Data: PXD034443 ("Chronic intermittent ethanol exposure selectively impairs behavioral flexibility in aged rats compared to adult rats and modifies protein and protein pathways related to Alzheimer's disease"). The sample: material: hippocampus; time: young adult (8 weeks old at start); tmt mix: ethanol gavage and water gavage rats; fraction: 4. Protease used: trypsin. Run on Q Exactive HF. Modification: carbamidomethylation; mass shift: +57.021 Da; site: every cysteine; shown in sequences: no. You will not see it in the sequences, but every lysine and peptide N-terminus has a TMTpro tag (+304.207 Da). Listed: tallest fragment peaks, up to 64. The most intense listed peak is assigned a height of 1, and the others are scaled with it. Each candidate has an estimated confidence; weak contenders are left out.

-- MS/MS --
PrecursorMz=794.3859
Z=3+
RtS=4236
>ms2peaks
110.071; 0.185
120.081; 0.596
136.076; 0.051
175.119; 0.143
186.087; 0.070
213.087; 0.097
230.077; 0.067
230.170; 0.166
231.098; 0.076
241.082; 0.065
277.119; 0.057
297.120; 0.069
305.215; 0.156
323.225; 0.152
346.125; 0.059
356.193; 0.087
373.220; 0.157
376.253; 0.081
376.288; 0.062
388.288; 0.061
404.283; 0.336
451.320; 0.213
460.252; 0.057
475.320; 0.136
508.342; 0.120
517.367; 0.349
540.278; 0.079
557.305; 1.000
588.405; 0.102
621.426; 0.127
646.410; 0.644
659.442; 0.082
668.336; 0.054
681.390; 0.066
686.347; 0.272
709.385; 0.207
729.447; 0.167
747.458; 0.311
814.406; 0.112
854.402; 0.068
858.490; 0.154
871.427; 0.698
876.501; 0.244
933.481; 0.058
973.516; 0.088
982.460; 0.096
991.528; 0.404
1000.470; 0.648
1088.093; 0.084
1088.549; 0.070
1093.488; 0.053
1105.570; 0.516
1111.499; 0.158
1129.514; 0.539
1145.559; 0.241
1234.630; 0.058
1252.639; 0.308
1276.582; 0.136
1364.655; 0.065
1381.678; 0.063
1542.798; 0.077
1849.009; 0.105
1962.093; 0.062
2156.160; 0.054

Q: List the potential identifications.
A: VLETEN(+0.98)NFEEGQEPSPTR - 95%

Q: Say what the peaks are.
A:
| m/z | ion |
|---|---|
| 557.305 | y5 |
| 871.427 | y8 |
| 1000.470 | y9 |
| 646.410 | b3 |
| 120.081 | imm. F |
| 1129.514 | y10 |
| 1105.570 | b7 |
| 991.528 | b6 |
| 517.367 | b2 |
| 404.283 | b1 |
| 747.458 | b4 |
| 1252.639 | b8 |
| 686.347 | y6 |
| 876.501 | b5 |
| 729.447 | b4-H2O |
| 1111.499 | y10-H2O |
| 373.220 | y3 |
| 305.215 | tag ion |
| 858.490 | b5-H2O |
| 175.119 | y1 |
| 1276.582 | y11 |
| 814.406 | y7 |
| 213.087 | internal ET-H2O |
| 982.460 | y9-H2O |
| 973.516 | b6-H2O |
| 356.193 | y3-NH3 |
| 540.278 | y5-NH3 |
| 231.098 | internal ET |
| 186.087 | internal GQ |
| 1088.549 | b7-NH3 |
| 854.402 | y8-NH3 |
| 230.077 | internal N(+0.98)N |
| 1364.655 | b9-NH3 |
| 1381.678 | b9 |
| 376.288 | a1 |
| 346.125 | internal TEN(+0.98) |
| 1234.630 | b8-H2O |
| 277.119 | internal FE |
| 460.252 | y4 |
| 668.336 | y6-H2O |

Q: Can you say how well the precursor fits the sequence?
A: +0.2 ppm, based on a calculated m/z of 794.3858.